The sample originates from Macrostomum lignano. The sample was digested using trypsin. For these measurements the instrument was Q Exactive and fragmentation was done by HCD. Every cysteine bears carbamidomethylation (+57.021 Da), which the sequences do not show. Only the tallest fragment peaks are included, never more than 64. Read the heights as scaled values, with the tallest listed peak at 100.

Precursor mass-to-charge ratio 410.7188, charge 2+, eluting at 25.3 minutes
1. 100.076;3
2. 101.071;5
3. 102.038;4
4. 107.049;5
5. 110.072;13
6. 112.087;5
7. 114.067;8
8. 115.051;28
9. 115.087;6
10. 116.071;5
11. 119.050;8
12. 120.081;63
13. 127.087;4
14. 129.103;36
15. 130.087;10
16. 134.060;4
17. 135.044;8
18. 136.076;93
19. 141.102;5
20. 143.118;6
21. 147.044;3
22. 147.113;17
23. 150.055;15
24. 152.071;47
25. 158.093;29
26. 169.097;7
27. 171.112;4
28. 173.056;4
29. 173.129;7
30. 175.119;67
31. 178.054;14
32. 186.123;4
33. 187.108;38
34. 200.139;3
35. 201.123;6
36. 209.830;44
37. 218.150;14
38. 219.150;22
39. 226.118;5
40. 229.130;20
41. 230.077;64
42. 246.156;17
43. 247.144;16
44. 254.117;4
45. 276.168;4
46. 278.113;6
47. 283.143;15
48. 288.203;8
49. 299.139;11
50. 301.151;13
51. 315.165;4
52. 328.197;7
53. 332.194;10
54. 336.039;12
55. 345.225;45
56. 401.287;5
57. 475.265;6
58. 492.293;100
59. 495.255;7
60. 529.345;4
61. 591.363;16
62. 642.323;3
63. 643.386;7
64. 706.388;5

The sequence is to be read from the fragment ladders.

A precursor at m/z 410.7188 with charge 2+ means a neutral mass of 819.423 Da.

Beginning at water plus a proton (19.018), read the y ions from the C-terminus:
y1 175.119: +156.101 = R
y2 246.156: +71.037 = A
y3 345.225: +99.069 = V
y4 492.293: +147.068 = F
y5 591.363: +99.070 = V
y6 706.388: +115.025 = D
How far from the last y ion to MH+? 114.04 = a mass that would fit N, or G + G

The b ions, taken from the N-terminus, build up from a proton (1.007):
b(n) 115.051: +114.044 = a mass that would fit N, or G + G
b(n) 230.077: +115.026 = D

Putting the steps together: {114.044}DVFVAR. This is not a full sequence.

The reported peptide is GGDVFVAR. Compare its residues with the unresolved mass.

- GG: calculated 114.043, observed 114.044
Peptide mass: 819.424 Da (calculated).

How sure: secure, 99%
Peak annotations:
112.087 → imm(R-NH3)
115.051 → b2+
120.081 → imm(F)
143.118 → internal-VA-CO
158.093 → y1-NH3+
171.112 → internal-VA
173.056 → internal-GD
175.119 → y1+
219.150 → internal-VF-CO
229.130 → y2-NH3+
230.077 → b3+
246.156 → y2+
247.144 → internal-VF
328.197 → y3-NH3+
345.225 → y3+
475.265 → y4-NH3+
492.293 → y4+
591.363 → y5+
706.388 → y6+